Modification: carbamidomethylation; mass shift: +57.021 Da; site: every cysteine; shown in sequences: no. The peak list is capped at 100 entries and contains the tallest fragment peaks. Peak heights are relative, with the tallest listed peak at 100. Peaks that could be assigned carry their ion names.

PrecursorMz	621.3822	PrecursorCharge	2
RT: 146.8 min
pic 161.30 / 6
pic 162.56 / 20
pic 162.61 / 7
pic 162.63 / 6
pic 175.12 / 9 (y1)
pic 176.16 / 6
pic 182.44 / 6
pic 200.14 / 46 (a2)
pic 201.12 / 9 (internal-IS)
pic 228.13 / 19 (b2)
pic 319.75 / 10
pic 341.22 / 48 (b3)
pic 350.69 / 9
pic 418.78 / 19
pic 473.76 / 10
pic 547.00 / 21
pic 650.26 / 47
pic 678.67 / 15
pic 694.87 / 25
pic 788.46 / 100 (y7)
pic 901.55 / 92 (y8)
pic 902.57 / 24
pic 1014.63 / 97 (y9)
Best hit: NLLISLLQATR
P(correct): 0.90
PTMs: none | Calculated monoisotopic mass: 1240.7503 Da | Intensity explained: 64% | Source protein: Annexin (LOC113039046, A0A6P6IY96)

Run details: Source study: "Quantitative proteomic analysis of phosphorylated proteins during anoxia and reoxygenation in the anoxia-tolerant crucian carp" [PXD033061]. This sample is of Carassius carassius origin. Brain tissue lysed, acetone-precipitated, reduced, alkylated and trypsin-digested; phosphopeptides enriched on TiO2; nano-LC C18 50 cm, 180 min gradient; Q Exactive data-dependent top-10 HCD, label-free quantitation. Sample details: material: brain; extract: phosphopeptides (TiO2 enrichment). Digestion was done with trypsin. MS instrument: Q Exactive.